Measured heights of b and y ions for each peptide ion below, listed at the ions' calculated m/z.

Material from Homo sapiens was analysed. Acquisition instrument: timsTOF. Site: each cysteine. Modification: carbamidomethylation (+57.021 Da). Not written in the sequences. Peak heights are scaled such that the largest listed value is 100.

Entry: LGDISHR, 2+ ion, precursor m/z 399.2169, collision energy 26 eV
BEGIN PEAKS
312.178 87 [y2]
399.210 100 [y3]
399.224 32 [b4]
486.256 28 [b5]
512.294 58 [y4]
623.315 37 [b6]
684.342 75 [y6]
END PEAKS

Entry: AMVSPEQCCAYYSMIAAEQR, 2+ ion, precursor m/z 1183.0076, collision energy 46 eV
BEGIN PEAKS
303.178 100 [y2]
432.220 69 [y3]
503.257 62 [y4]
574.294 59 [y5]
687.378 29 [y6]
903.370 38 [b8]
905.451 91 [y8]
1134.438 27 [b10]
END PEAKS

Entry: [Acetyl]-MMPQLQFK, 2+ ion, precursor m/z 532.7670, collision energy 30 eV
BEGIN PEAKS
294.181 24 [y2]
422.240 33 [y3]
535.324 45 [y4]
643.294 28 [b5]
663.382 36 [y5]
760.435 100 [y6]
891.476 46 [y7]
END PEAKS

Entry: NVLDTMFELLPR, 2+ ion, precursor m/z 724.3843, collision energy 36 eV
BEGIN PEAKS
272.172 65 [y2]
327.203 61 [b3]
385.256 100 [y3]
442.230 48 [b4]
498.340 68 [y4]
543.277 36 [b5]
627.382 73 [y5]
674.318 33 [b6]
774.451 79 [y6]
821.386 26 [b7]
905.491 43 [y7]
950.429 52 [b8]
1006.539 97 [y8]
1063.513 47 [b9]
1121.566 36 [y9]
1234.650 56 [y10]
END PEAKS

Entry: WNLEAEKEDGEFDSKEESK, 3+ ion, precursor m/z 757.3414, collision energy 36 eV
BEGIN PEAKS
301.130 44 [b2]
363.187 92 [y3]
414.214 43 [b3]
485.230 81 [y8(2+)]
543.256 59 [b4]
558.254 62 [b9(2+)]
578.262 89 [y10(2+)]
635.775 50 [y11(2+)]
651.286 79 [b11(2+)]
707.357 53 [y6]
764.344 36 [y13(2+)]
822.384 54 [y7]
828.865 100 [y14(2+)]
864.384 82 [y15(2+)]
928.905 49 [y16(2+)]
969.452 53 [y8]
985.447 50 [y17(2+)]
1018.940 41 [b17(2+)]
1042.469 77 [y18(2+)]
1098.495 33 [y9]
1270.543 29 [y11]
1301.564 50 [b11]
END PEAKS

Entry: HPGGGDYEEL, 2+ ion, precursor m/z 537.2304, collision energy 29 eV
BEGIN PEAKS
521.210 64 [b6]
668.277 24 [y5]
684.274 100 [b7]
813.316 74 [b8]
942.359 38 [b9]
END PEAKS

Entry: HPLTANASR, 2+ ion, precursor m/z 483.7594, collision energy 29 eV
BEGIN PEAKS
235.119 38 [b2]
333.188 27 [y3]
447.231 45 [y4]
449.251 100 [b4]
518.268 42 [y5]
619.316 78 [y6]
705.368 42 [b7]
732.400 54 [y7]
792.400 18 [b8]
829.453 34 [y8]
END PEAKS

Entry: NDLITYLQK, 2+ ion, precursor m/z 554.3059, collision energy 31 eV
BEGIN PEAKS
230.077 58 [b2]
275.171 26 [y2]
343.161 100 [b3]
388.255 29 [y3]
456.245 31 [b4]
551.319 78 [y4]
652.366 92 [y5]
765.451 79 [y6]
833.440 25 [b7]
878.535 46 [y7]
961.499 20 [b8]
993.562 31 [y8]
END PEAKS

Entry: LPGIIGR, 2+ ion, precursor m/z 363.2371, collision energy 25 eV
BEGIN PEAKS
268.166 14 [b3]
345.224 19 [y3]
381.250 7 [b4]
458.309 13 [y4]
515.330 100 [y5]
551.355 8 [b6]
612.383 47 [y6]
END PEAKS

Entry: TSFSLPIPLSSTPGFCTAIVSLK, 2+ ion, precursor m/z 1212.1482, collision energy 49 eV
BEGIN PEAKS
347.229 80 [y3]
423.187 80 [b4]
536.271 100 [b5]
633.324 64 [b6]
731.466 67 [y7]
746.408 42 [b7]
843.461 42 [b8]
956.545 83 [b9]
1043.577 93 [b10]
1192.639 71 [y11]
1293.687 54 [y12]
1467.751 42 [y14]
END PEAKS

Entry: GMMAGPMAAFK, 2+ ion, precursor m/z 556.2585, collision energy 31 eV
BEGIN PEAKS
294.181 19 [y2]
320.110 10 [b3]
365.218 46 [y3]
436.255 42 [y4]
567.296 27 [y5]
664.349 43 [y6]
676.262 21 [b7]
721.370 64 [y7]
792.407 100 [y8]
923.448 65 [y9]
END PEAKS

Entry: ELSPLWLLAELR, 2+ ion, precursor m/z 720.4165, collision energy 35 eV
BEGIN PEAKS
288.203 23 [y2]
330.166 33 [b3]
417.246 36 [y3]
427.219 31 [b4]
488.283 57 [y4]
540.303 21 [b5]
601.367 49 [y5]
714.451 100 [y6]
726.382 24 [b6]
839.466 35 [b7]
900.530 32 [y7]
952.550 17 [b8]
1013.614 23 [y8]
1023.587 21 [b9]
1110.667 31 [y9]
1152.630 17 [b10]
1197.699 24 [y10]
END PEAKS